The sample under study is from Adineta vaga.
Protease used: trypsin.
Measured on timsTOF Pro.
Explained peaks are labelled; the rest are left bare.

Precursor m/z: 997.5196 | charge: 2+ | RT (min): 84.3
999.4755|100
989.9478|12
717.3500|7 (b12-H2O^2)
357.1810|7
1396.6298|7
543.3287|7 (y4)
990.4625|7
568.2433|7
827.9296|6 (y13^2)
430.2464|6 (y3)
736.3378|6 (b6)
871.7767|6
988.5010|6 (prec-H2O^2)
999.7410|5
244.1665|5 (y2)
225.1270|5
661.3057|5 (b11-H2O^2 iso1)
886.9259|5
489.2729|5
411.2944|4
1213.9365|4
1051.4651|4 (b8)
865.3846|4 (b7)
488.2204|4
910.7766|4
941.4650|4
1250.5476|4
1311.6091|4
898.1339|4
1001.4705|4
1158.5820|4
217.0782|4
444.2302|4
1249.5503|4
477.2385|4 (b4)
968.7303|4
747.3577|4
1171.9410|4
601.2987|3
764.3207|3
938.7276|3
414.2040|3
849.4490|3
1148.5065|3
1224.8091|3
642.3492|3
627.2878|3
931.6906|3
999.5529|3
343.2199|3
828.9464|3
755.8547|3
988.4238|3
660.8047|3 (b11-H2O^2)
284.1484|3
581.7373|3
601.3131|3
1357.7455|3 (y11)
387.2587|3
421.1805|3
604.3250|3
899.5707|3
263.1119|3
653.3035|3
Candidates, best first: {"LPEHC[+57.0215]VEWVTSILWPK": "confident"}
PTMs: carbamidomethylation on C5 | Formula: C94H140N22O24S | Monoisotopic mass: 1993.0132 Da | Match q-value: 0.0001 | Neutral mass: 1993.025 Da